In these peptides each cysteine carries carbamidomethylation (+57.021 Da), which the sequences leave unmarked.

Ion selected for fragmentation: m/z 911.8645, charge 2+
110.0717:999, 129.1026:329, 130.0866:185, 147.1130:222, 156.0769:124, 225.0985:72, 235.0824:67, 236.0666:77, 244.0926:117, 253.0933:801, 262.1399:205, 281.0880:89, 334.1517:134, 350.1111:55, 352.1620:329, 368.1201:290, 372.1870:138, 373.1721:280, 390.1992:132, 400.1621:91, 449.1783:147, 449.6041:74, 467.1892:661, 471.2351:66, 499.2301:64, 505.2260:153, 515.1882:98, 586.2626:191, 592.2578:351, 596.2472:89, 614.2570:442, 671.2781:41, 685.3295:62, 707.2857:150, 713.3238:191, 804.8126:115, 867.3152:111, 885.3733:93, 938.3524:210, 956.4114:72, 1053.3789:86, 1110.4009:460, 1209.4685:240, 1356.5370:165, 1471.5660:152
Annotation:
147.1130  y1+
262.1399  y2+
390.1992  y3+
505.2260  y4+
592.2578  y5+
707.2857  y6+
867.3152  y7+
938.3524  y8+
1053.3789  y9+
1110.4009  y10+
1209.4685  y11+
1356.5370  y12+
1471.5660  y13+
804.8126  y14++
352.1620  b3+
467.1892  b4+
614.2570  b5+
713.3238  b6+
885.3733  b8+
956.4114  b9+
129.1026  y1-H2O+
130.0866  y1-NH3+
372.1870  y3-H2O+
373.1721  y3-NH3+
334.1517  b3-H2O+
449.1783  b4-H2O+
596.2472  b5-H2O+
586.2626  a5+
685.3295  a6+
225.0985  int(DH-CO)
244.0926  int(DQ)
253.0933  int(DH)
368.1201  int(DHD)
400.1621  int(HDF)
499.2301  int(HDFV)
515.1882  int(DHDF)
110.0717  imm H
Sequence: VDHDFVGDACDSDQDK
Probability correct: 99%
Theoretical neutral mass: 1821.7112 Da
Precursor mass error: +1.8 ppm
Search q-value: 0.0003
From protein: Cartilage oligomeric matrix protein (COMP, F6U3D3)
Protein positions: 425-440
Observed mass: 1821.714 Da
Specificity: one end was not made by the enzyme

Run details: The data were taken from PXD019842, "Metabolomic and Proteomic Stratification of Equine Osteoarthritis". The origin of the sample is Equus caballus. Digest: trypsin. What were the spectra measured on? Q Exactive.